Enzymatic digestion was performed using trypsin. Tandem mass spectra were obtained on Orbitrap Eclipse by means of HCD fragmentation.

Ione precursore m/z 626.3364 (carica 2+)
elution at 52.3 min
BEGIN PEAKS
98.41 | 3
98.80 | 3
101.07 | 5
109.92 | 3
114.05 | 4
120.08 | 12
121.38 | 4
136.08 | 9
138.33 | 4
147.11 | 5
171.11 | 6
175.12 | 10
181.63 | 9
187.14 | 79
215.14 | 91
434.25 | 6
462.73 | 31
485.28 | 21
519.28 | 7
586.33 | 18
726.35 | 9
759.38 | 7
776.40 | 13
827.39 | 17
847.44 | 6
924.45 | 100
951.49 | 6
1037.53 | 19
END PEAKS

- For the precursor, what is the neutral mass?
  It is 1250.658 Da, since (m/z − 1.00728) × 2 gives that value.

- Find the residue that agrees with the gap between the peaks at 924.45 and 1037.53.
  The two peaks differ by 113.08; this matches leucine or isoleucine (L/I), residue mass 113.08.

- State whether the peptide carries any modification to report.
  None.

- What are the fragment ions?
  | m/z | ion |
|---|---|
| 147.11 | y1+ +K |
| 434.25 | y4+ +MGV |
| 726.35 | y6+ +EY |
| 827.39 | y7+ +T |
| 924.45 | y8+ +P |
| 462.73 | y8++ |
| 1037.53 | y9+ +I |
| 519.28 | y9++ |
| 215.14 | b2+ +TI |
| 187.14 | a2+ |
| 136.08 | Imm-Y |

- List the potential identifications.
  TIIPTEYMGVK
Confidence in the match: very high

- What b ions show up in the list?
  b2.

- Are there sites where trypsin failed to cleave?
  None were missed.

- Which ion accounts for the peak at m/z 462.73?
  That peak, m/z 462.73, is y8++: the last 8 residues (PTEYMGVK), charge 2+.